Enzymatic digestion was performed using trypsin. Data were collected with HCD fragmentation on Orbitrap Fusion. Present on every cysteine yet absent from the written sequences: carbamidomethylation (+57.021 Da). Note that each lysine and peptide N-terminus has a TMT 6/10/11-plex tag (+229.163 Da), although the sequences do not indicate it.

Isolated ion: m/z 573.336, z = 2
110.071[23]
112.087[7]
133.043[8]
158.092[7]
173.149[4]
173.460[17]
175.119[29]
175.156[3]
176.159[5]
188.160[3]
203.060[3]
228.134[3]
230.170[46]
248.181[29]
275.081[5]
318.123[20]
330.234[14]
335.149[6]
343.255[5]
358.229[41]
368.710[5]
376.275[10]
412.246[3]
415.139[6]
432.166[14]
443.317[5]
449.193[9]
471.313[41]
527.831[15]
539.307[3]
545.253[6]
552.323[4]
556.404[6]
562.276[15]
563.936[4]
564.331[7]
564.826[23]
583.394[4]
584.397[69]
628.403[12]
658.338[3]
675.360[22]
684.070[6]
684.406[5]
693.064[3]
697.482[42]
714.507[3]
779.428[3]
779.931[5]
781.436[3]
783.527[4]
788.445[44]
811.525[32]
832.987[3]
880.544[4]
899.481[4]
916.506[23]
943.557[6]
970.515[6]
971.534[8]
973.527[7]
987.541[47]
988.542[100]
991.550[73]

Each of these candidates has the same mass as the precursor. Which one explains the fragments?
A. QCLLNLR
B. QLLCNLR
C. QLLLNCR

Candidate C: QLLLNCR.

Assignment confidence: almost certain
Identified fragments:
584.397 → b3
230.170 → whole tag
788.445 → y6
697.482 → b4
471.313 → b2
358.229 → b1
811.525 → b5
175.119 → y1
564.826 → parent-NH3²⁺
675.360 → y5
318.123 → y2-NH3
562.276 → y4
432.166 → y3-NH3
330.234 → a1
449.193 → y3
133.043 → immonium C(cam)
158.092 → y1-NH3
564.331 → parent-H2O²⁺
112.087 → immonium R-NH3
335.149 → y2
545.253 → y4-NH3
556.404 → a3
443.317 → a2
275.081 → int NC
783.527 → a5
658.338 → y5-NH3
228.134 → int LN